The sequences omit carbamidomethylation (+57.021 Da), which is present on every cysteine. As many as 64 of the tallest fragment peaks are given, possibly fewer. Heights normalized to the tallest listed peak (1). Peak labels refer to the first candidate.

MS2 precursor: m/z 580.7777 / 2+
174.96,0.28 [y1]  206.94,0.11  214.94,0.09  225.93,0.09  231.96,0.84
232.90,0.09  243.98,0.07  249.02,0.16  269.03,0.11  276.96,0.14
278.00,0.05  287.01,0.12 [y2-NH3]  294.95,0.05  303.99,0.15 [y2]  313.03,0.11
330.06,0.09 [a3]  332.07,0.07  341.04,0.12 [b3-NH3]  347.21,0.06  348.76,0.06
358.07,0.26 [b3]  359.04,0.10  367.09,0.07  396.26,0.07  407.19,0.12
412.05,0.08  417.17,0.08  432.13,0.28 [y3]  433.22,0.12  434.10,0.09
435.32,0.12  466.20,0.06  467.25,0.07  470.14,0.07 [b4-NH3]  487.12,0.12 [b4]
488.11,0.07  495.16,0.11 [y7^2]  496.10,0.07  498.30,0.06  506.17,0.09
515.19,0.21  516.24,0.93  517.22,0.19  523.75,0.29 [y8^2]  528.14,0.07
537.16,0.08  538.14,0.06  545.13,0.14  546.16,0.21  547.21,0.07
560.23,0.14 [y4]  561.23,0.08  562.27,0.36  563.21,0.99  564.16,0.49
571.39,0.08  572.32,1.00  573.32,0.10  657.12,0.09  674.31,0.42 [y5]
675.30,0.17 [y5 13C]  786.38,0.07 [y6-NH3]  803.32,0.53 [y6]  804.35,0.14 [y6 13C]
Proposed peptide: NGWENKQER
Assignment confidence: confident
Lower-ranked matches: none
PTMs: none
Molecular formula: C48H73N17O17
Calculated mass: 1159.5370 Da
Precursor error: +3.3 ppm
Matched intensity: 28%
Bond coverage: 8 of 8
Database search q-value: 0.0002
Protein's organism: Escherichia coli
Observed mass: 1159.541 Da

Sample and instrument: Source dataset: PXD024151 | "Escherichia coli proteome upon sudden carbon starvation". Sampled organism(s): Escherichia coli. Sample conditions: material: cells. The digesting enzyme was trypsin. How were the spectra acquired? On LTQ Orbitrap Elite, using CID. Fragment m/z values are accurate only to about 0.5.